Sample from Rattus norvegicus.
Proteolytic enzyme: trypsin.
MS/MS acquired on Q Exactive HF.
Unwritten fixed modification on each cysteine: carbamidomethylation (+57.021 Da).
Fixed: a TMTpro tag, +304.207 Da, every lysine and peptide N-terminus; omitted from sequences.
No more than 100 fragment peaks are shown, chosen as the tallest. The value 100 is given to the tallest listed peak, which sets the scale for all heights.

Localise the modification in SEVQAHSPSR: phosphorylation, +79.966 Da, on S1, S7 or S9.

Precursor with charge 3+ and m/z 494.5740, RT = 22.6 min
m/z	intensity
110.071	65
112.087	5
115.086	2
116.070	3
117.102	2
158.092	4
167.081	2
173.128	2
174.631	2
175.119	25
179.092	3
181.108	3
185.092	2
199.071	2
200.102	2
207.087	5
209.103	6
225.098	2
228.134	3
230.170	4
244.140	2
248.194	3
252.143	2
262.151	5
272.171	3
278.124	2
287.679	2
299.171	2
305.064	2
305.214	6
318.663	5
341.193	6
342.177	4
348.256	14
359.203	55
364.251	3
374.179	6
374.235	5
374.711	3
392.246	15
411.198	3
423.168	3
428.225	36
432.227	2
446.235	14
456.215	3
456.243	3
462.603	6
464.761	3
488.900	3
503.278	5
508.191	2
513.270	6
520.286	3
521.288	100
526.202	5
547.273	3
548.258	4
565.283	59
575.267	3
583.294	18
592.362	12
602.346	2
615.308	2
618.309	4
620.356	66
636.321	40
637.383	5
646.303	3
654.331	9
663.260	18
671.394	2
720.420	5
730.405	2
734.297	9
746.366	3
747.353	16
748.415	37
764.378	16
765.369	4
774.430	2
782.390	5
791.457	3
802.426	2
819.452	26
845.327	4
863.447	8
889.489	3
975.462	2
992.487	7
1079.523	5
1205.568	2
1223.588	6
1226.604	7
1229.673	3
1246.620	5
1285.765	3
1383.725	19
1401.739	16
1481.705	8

The modification is on S7: SEVQAHS(ph)PSR. The site that agrees with y2 at 262.151 and y3 at 359.203 is S7 and not S9. There is a fit between b2 at 521.288, b3 at 620.356 and b4 at 748.415 and S7, and none between b2 at 521.288, b3 at 620.356 and b4 at 748.415 and S1.

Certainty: 0.99
Peak labels: b2 = 521.288, b3 = 620.356, imm H = 110.071, y5-H3PO4 = 565.283, y3 = 359.203, y6-H3PO4 = 636.321, b4 = 748.415, y4-H3PO4 = 428.225, b5 = 819.452, y1 = 175.119, y5 = 663.260, y7-H3PO4 = 764.378, b1 = 392.246, a3 = 592.362, y6 = 734.297, parent = 1481.705, y8-H3PO4 = 863.447, y9-H3PO4 = 992.487, internal AH = 209.103, y3-H2O = 341.193, whole tag = 305.214, b7-H3PO4(2+) = 513.270, y2 = 262.151, a4 = 720.420, b2-H2O = 503.278, y4 = 526.202, imm R-NH3 = 112.087, y6-H3PO4(2+) = 318.663, y3-NH3 = 342.177, y1-NH3 = 158.092, y7-NH3 = 845.327, a5 = 791.457, internal AH-CO = 181.108, y7-NH3(2+) = 423.168, parent-NH3(3+) = 488.900, internal VQ = 228.134, a1 = 364.251, y8-H3PO4(2+) = 432.227, b5-NH3 = 802.426, internal HS(ph) = 305.064, internal PS = 185.092, y4-H2O = 508.191, internal PS-H2O = 167.081, b3-H2O = 602.346, y2-H2O = 244.140, b4-H2O = 730.405, internal VQA = 299.171, internal QA = 200.102